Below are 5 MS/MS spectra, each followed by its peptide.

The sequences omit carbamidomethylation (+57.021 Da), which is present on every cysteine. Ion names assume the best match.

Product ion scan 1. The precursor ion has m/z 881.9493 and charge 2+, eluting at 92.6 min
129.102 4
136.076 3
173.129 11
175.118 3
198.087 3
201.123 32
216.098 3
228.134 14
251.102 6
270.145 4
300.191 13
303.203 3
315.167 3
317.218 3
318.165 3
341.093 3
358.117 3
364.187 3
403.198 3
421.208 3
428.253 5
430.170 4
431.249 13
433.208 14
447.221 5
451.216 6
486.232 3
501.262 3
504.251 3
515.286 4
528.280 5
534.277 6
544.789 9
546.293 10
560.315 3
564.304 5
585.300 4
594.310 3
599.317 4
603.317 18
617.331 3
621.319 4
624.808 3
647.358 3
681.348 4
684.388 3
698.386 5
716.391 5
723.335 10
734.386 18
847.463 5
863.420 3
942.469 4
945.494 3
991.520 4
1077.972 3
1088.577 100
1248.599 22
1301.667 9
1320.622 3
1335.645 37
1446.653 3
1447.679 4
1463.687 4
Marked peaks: 129.102 [y1-H2O+], 173.129 [a2+], 198.087 [int QS-H2O], 201.123 [b2+], 216.098 [int QS], 228.134 [int VQ], 300.191 [b3+], 303.203 [y3+], 315.167 [int VQS], 428.253 [b4+], 515.286 [b5+], 534.277 [y5+], 544.789 [y11++], 624.808 [y12++], 647.358 [y6+], 723.335 [y14-H2O++], 734.386 [y7+], 847.463 [y8+], 991.520 [y10+], 1088.577 [y11+], 1248.599 [y12+], 1335.645 [y13+], 1446.653 [y14-NH3+], 1463.687 [y14+]
First choice: SLVQSCPGSLSLCAGVK - 99%
Theoretical neutral mass: 1761.8753 Da
Cleavages seen: 11 of 16
Source protein: Serine/arginine repetitive matrix protein 2 (SRRM2, Q9UQ35)
Position in protein: 1024-1040
Stretches of unproven order: S1-L2, G8-S9, C13-A14, G15-K17

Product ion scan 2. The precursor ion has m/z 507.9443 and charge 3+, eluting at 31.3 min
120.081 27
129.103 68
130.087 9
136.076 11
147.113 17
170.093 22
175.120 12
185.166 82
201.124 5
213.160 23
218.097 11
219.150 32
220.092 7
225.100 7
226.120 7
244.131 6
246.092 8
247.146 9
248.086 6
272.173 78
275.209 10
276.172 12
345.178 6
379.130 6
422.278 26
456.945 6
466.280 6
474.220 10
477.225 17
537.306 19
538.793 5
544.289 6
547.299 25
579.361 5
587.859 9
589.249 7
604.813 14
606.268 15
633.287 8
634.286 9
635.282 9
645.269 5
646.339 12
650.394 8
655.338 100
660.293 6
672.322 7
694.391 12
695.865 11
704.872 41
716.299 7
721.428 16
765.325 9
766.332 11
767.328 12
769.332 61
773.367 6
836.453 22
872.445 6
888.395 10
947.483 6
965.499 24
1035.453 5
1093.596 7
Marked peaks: 120.081 [imm F], 129.103 [y1-H2O+], 130.087 [y1-NH3+], 147.113 [y1+], 185.166 [a2+], 201.124 [int VT], 213.160 [b2+], 244.131 [int DK], 275.209 [y2+], 276.172 [int FK], 345.178 [int TDK], 422.278 [y3+], 474.220 [int TDKE], 537.306 [y4+], 547.299 [y9++], 604.813 [y10++], 650.394 [y5+], 655.338 [y11++], 695.865 [y12-H2O++], 704.872 [y12++], 721.428 [y6+], 836.453 [y7+], 872.445 [b8+], 947.483 [y8-H2O+], 965.499 [y8+], 1093.596 [y9+]
First choice: IVTDKEDALDFKK - 99%
Theoretical neutral mass: 1520.8086 Da
Cleavages seen: 12 of 12
Source protein: Cyclin-dependent kinase 13 (CDK13, Q14004)
Position in protein: 770-782
Stretches of unproven order: none

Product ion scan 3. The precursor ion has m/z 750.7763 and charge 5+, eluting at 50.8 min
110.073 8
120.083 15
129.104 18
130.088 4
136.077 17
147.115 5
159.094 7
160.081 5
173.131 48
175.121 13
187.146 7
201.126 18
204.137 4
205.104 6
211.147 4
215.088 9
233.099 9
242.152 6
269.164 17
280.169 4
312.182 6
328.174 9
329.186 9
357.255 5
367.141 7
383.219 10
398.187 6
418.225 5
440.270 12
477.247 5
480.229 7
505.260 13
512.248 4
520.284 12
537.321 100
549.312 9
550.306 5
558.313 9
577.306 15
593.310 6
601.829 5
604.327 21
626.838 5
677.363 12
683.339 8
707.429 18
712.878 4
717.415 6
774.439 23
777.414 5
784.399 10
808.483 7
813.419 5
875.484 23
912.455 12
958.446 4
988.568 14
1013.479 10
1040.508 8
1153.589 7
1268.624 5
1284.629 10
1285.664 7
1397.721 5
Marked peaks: 110.073 [imm H], 120.083 [imm F], 136.077 [imm Y], 159.094 [imm W], 175.121 [y1+], 312.182 [y2+], 383.219 [y3+], 398.187 [int PWN], 418.225 [y10+++], 512.248 [y8-NH3++], 520.284 [y4+], 577.306 [y9++], 626.838 [y10++], 677.363 [y11++], 683.339 [y5+], 712.878 [y12++], 784.399 [y6+], 813.419 [y14++], 912.455 [y7+], 1040.508 [y8+], 1153.589 [y9+]
First choice: FYRGKASTDTMGRPCLPWNSATVLQQTYHAHR - 90%
Theoretical neutral mass: 3748.8103 Da
Cleavages seen: 13 of 31
Source protein: Urokinase-type plasminogen activator (PLAU, P00749)
Position in protein: 77-108
Stretches of unproven order: F1-W18, N19-S20

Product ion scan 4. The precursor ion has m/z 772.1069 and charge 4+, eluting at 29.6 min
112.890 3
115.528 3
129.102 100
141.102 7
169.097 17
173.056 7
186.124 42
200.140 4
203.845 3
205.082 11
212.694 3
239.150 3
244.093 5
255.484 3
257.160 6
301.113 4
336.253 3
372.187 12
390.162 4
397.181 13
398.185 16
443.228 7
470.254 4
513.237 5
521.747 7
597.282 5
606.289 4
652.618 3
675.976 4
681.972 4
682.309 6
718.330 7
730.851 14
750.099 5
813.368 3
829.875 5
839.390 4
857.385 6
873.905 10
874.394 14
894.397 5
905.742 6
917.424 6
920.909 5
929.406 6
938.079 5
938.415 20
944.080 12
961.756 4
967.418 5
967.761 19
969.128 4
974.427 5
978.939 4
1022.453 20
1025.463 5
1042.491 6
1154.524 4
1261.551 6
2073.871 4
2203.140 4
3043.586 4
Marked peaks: 169.097 [b2-NH3+], 173.056 [int GD], 186.124 [b2+], 200.140 [int KA], 205.082 [y2+], 239.150 [b3-H2O+], 244.093 [y3-H2O+], 257.160 [b3+], 301.113 [int EGN], 372.187 [b4+], 390.162 [y5+], 397.181 [int NNPA], 443.228 [b5+], 513.237 [b11-NH3++], 521.747 [b11++], 597.282 [b13-NH3++], 681.972 [y21+++], 682.309 [y21+++ iso1], 718.330 [y8+], 730.851 [y15++], 813.368 [b17++], 873.905 [y18++], 917.424 [y10+], 929.406 [y19-H2O++], 938.415 [y19++], 967.418 [y30+++], 1022.453 [y21++], 1025.463 [b11-NH3+], 1042.491 [b11+], 1261.551 [y13+]
First choice: GKADAGKEGNNPAENGDAKTDQAQKAEGAGDA - 90%
Theoretical neutral mass: 3084.3980 Da
Cleavages seen: 13 of 31
Source protein: Non-histone chromosomal protein HMG-17 (HMGN2, P05204)
Position in protein: 58-89
Stretches of unproven order: G1-K2, G6-N11, P12-A13, N15-D17, A18-K19, T20-Q22, A23-Q24, K25-E27, G28-G30, D31-A32

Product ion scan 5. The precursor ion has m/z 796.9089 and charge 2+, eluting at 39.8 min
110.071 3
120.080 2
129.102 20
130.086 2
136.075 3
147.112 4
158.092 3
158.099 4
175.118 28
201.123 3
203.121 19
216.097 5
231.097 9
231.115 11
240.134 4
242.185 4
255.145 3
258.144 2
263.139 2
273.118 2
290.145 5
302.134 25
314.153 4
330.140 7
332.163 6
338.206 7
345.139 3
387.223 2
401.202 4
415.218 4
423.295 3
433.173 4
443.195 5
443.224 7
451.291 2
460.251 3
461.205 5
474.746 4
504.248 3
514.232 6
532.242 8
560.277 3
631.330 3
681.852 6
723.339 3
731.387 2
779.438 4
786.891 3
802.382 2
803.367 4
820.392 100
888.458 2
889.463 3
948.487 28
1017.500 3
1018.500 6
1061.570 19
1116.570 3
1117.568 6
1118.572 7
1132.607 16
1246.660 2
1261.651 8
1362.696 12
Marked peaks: 136.075 [imm Y], 158.092 [y1-NH3+], 175.118 [y1+], 201.123 [int VT], 203.121 [a2+], 231.097 [int TE], 231.115 [b2+], 242.185 [int LK], 255.145 [y2-NH3+], 302.134 [int TEA], 314.153 [b3-H2O+], 332.163 [b3+], 401.202 [int VTEA], 415.218 [int TEAL], 443.195 [b4-H2O+], 461.205 [b4+], 474.746 [y9++], 504.248 [a5+], 514.232 [b5-H2O+], 532.242 [b5+], 560.277 [y6+], 631.330 [y12++], 681.852 [y13++], 723.339 [y7+], 731.387 [y14++], 802.382 [y8-H2O+], 803.367 [y8-NH3+], 820.392 [y8+], 948.487 [y9+], 1061.570 [y10+], 1132.607 [y11+], 1261.651 [y12+], 1362.696 [y13+]
First choice: MVTEALKPYSSGGPR - 99%
Theoretical neutral mass: 1591.8028 Da
Cleavages seen: 10 of 14
Source protein: Glucose-6-phosphate isomerase (GPI, P06744)
Position in protein: 166-180
Stretches of unproven order: S10-P14

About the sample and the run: Source organism: Homo sapiens. Fragmented using HCD.